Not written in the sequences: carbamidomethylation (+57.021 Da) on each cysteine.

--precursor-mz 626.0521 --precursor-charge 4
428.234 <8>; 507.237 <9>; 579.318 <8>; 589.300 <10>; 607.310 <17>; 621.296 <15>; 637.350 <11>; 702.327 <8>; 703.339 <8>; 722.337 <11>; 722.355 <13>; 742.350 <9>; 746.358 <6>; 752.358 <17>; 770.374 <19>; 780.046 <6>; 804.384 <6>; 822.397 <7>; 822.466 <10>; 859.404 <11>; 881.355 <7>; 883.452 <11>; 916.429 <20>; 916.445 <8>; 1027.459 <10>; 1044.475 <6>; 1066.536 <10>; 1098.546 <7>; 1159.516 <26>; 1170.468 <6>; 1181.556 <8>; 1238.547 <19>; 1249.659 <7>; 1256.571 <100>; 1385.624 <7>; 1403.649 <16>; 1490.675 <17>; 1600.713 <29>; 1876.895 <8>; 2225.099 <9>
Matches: {"YIDKSYIQSFPN[Deamidated]QGHTMNASAK": 0.85, "YIDKSYIQSFPNQ[Deamidated]GHTMNASAK": 0.10}
Same sequence; the site is what is uncertain.
PTMs: deamidation on N12
Monoisotopic mass: 2500.1693 Da
Species: Chryseobacterium nematophagum
Precursor neutral mass: 2500.179 Da
Residues whose order the peaks leave open: D3-S5, M17-K22
Peak labels under the best match:
579.318	a5
589.300	b5-H2O
607.310	b5
621.296	y6
702.327	y13^2+
722.355	y7
742.350	y20^3+
752.358	b6-H2O
770.374	b6
780.046	y21^3+
859.404	y8
883.452	b7
916.429	y9
1027.459	y10-NH3
1044.475	y10
1098.546	b9
1159.516	y11
1238.547	y12-H2O
1256.571	y12
1385.624	y13-H2O
1403.649	y13
1490.675	y14
1600.713	y15-H2O
1876.895	y17-H2O

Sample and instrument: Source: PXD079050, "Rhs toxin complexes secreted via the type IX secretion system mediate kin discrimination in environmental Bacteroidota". Taxonomy: Chryseobacterium nematophagum. Recorded for this sample: material: culture supernatant (secreted proteins); genotype: wild type; time: overnight culture; extract: TCA precipitation. enzyme=trypsin. Spectrometer: timsTOF HT.